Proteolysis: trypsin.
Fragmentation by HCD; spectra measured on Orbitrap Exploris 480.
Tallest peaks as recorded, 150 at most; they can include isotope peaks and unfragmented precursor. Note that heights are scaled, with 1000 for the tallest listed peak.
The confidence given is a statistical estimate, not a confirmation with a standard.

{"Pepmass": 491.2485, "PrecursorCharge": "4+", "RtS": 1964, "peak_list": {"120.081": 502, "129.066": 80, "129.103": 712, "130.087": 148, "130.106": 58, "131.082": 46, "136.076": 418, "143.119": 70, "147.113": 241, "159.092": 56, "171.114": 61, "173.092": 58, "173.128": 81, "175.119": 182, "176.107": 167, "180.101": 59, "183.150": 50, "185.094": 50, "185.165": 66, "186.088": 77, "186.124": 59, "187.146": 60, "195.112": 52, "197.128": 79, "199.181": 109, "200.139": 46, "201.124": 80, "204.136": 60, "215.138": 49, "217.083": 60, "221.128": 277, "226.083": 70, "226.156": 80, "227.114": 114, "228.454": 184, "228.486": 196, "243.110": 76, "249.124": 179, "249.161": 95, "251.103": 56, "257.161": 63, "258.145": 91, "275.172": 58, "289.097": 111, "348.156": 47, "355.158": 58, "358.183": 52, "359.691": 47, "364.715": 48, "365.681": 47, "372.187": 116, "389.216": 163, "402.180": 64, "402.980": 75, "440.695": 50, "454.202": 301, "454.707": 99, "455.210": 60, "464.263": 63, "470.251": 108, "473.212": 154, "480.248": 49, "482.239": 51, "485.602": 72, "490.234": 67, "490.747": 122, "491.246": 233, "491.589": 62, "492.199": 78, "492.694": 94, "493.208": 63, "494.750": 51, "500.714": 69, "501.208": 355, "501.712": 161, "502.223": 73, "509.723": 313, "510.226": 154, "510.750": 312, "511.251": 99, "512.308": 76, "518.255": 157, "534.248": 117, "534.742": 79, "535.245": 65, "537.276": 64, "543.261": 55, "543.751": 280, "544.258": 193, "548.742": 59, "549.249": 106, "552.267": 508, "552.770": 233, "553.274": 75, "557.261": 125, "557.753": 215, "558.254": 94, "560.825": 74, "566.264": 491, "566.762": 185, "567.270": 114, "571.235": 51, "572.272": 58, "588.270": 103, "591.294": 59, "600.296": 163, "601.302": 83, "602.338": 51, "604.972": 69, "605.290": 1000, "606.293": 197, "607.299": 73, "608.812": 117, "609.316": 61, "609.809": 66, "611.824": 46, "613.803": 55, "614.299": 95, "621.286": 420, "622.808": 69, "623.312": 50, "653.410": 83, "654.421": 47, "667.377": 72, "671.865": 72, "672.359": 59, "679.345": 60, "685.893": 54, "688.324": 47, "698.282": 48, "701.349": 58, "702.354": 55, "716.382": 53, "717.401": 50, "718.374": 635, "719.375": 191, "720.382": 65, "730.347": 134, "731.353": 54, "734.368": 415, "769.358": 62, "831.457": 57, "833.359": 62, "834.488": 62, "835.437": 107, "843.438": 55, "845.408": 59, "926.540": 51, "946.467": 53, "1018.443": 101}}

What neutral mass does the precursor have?
The neutral mass is 1960.965 Da, from (m/z − 1.00728) × 4.

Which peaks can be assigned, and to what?
147.113 y1; 275.172 y2; 389.216 y3; 195.112 y3^2; 518.255 y4; 605.290 y5; 718.374 y6; 359.691 y6^2; 831.457 y7; 358.183 b3; 473.212 b4; 730.347 b6; 365.681 b6^2; 833.359 b7; 1018.443 b9; 509.723 b9^2; 566.264 b10^2; 622.808 b11^2; 679.345 b12^2; 482.239 b13^3; 129.103 y1-18; 130.087 y1-17; 257.161 y2-18; 258.145 y2-17; 372.187 y3-17; 588.270 y5-17; 701.349 y6-17; 926.540 y8-18; 464.263 y8-17^2; 500.714 b9-18^2; 501.208 b9-17^2; 557.261 b10-18^2; 557.753 b10-17^2; 613.803 b11-18^2; 614.299 b11-17^2; 702.354 a6; 491.246 precursor^4; 289.097 internal-CGQ; 402.180 internal-CGQL; 130.106 y1-18 iso1; 501.712 b9-17^2 iso1; 510.226 b9^2 iso1; 558.254 b10-17^2 iso1; 566.762 b10^2 iso1; 606.293 y5 iso1; 607.299 y5 iso2; 623.312 b11^2 iso1; 719.375 y6 iso1; 720.382 y6 iso2; 731.353 b6 iso1

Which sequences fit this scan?
  SNRDKECGQLLISENQK, probability 99%

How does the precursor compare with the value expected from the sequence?
The m/z should be 491.2482 in theory, so the error is +0.6 ppm.

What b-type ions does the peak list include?
b3, b4, b6, b7, b9, b10, b11, b12 and b13.

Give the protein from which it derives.
PHD finger protein 6 (PHF6, Q8IWS0), residues 22 to 38.